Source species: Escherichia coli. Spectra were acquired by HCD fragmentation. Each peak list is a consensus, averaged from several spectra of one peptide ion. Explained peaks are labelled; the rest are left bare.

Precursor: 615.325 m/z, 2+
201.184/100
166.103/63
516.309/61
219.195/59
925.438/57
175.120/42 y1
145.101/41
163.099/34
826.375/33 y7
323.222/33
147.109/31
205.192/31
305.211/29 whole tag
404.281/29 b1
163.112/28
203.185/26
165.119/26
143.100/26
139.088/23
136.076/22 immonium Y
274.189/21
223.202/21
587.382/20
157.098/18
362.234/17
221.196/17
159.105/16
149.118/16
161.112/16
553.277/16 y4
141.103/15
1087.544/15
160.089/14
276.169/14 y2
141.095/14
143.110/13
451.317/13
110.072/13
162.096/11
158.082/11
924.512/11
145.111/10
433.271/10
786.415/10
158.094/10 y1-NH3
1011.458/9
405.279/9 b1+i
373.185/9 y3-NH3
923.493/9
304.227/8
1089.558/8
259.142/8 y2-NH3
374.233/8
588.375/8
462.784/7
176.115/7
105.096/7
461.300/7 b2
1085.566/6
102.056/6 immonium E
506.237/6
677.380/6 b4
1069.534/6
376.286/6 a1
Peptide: [iTRAQ8plex]-VGSEYNTR (99%)
PTMs: an iTRAQ 8-plex tag on the N-terminus
Formula: C45[13C]7H84N15[15N]O18
Calculated mass: 1228.6355 Da
Backbone bonds with an ion: 5 of 7
Source protein: Galactokinase (galK, P0A6T3)
Species: Escherichia coli